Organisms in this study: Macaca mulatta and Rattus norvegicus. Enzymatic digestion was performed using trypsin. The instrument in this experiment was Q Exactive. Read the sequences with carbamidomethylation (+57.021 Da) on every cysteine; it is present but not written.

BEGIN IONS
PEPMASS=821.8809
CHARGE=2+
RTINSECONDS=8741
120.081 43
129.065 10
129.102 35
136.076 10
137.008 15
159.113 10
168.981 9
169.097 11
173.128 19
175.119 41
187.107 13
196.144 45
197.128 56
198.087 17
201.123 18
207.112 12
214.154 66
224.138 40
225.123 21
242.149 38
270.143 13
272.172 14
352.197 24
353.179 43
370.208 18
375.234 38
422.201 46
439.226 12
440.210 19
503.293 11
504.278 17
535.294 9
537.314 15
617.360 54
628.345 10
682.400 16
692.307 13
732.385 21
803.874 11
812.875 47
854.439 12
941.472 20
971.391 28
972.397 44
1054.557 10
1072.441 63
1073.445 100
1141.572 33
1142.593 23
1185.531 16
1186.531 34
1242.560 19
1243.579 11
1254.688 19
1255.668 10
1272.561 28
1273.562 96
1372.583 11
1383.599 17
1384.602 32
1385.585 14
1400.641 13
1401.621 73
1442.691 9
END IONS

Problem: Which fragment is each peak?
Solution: y1 +R = 175.119, y3 +SL = 375.234, y4 +E = 504.278, y5 +L = 617.360, y6 +D = 732.385, y8 +T[Phospho]C = 1073.445, y9 +L = 1186.531, y10 +S = 1273.562, y11 +Q = 1401.621, b2 +QL = 242.149, b3 +Q = 370.208, y11-18 = 1383.599, y11-17 = 1384.602, y11-18(2+) = 692.307, b2-18 = 224.138, b2-17 = 225.123, b3-18 = 352.197, b3-17 = 353.179, b4-18 = 439.226, b4-17 = 440.210, a2 = 214.154, p-18(2+) = 812.875, internal SL-28 = 173.128, internal SL = 201.123

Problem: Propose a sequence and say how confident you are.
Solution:
#1 QLQSLT[Phospho]CDLESLR, confident, 99%